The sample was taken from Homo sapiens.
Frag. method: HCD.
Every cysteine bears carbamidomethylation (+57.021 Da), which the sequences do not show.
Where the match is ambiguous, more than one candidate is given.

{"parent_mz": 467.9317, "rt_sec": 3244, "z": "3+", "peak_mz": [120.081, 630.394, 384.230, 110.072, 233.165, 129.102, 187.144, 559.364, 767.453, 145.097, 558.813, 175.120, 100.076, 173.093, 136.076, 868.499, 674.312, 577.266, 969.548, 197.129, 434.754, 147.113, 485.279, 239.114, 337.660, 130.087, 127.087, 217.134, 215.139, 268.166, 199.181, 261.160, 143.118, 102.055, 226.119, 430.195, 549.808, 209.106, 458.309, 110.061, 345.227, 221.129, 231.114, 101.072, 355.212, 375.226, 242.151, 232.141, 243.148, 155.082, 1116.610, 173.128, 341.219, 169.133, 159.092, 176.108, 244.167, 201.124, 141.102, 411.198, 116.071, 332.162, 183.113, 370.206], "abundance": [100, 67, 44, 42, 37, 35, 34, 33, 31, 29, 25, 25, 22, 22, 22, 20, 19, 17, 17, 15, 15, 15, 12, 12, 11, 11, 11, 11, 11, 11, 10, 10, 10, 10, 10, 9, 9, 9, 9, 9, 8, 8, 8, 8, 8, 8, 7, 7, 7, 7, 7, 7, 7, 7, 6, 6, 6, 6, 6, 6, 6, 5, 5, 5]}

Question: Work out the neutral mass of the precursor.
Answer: (m/z − 1.00728) × 3 = 1400.773 Da.

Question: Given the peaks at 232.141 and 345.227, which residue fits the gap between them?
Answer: The gap amounts to 113.086; the matching residue is leucine or isoleucine (L/I) at residue mass 113.084.

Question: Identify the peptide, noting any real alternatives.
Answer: ATIFTTHATLLGR, confident

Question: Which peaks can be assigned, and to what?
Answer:
110.072,imm. H
120.081,imm. F
145.097,a2
155.082,b2-H2O
173.093,b2
175.120,y1
187.144,TI-CO internal
197.129,TI-H2O internal
215.139,TI internal
232.141,y2
233.165,IF-CO internal
239.114,TH internal
261.160,IF internal
268.166,b3-H2O
345.227,y3
375.226,y7-H2O^2
384.230,y7^2
411.198,TTHA internal
434.754,y8^2
458.309,y4
485.279,y9^2
549.808,y10-H2O^2
558.813,y10^2
630.394,y6
767.453,y7
868.499,y8
969.548,y9
1116.610,y10

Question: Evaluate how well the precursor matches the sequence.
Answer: The calculated value is m/z 467.9331, and the resulting error is -3.1 ppm.

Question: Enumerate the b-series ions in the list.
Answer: b2.

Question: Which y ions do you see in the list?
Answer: y1, y2, y3, y4, y6, y7, y8, y9 and y10.

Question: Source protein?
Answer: Glycogen [starch] synthase, muscle (GYS1, P13807), residues 199 to 211 (other genes whose proteins hold it: 1).